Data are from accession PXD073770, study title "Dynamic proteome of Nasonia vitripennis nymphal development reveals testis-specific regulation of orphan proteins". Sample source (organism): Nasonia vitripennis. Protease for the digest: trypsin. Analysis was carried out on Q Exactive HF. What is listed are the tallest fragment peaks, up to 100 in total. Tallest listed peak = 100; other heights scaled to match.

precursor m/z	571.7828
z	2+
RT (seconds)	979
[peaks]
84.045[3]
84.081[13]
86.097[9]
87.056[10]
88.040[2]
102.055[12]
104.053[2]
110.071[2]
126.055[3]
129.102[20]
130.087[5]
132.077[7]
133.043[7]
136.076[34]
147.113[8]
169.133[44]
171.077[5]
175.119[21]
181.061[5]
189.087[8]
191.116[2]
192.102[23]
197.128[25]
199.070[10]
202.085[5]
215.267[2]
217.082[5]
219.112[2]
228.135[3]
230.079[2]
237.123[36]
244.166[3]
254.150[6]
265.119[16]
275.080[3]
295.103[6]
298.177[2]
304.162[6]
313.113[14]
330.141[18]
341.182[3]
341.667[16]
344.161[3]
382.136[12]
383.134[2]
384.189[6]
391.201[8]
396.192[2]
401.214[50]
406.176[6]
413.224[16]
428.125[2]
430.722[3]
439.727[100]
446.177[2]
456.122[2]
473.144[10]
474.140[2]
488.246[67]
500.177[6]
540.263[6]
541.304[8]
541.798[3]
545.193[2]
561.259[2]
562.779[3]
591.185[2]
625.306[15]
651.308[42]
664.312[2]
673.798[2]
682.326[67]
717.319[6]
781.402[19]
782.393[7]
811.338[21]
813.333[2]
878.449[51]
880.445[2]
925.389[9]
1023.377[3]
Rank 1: YTPVGPDHTR, probability 0.99
PTMs: none
Matched intensity: 49%
Bonds covered: 6 of 9
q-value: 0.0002
Measured neutral mass: 1141.551 Da
Order not fixed by the main ion series: Y1-T2, P6-D7, H8-T9
Annotation: y1 +R at 175.119, y3 +HT at 413.224, y5 +PD at 625.306, y6 +G at 682.326, y6 2+ at 341.667, y7 +V at 781.402, y7 2+ at 391.201, y8 +P at 878.449, y8 2+ at 439.727, b2 +YT at 265.119, y6-H2O at 664.312, y8-H2O 2+ at 430.722, b3-H2O at 344.161, a2 at 237.123, parent-H2O 2+ at 562.779, int PV-CO at 169.133, int PV at 197.128, int PVG at 254.150, int TPV at 298.177, imm. D at 88.040, imm. H at 110.071, imm. Y at 136.076
Probable co-eluting peptide: ESNC(+57.02)YSPER, charge 2, m/z 571.23; its peaks: b2 at 217.082, y2 at 304.162, y3 at 401.214, y4 at 488.246, y5 at 651.308, y6 at 811.338, y7 at 925.389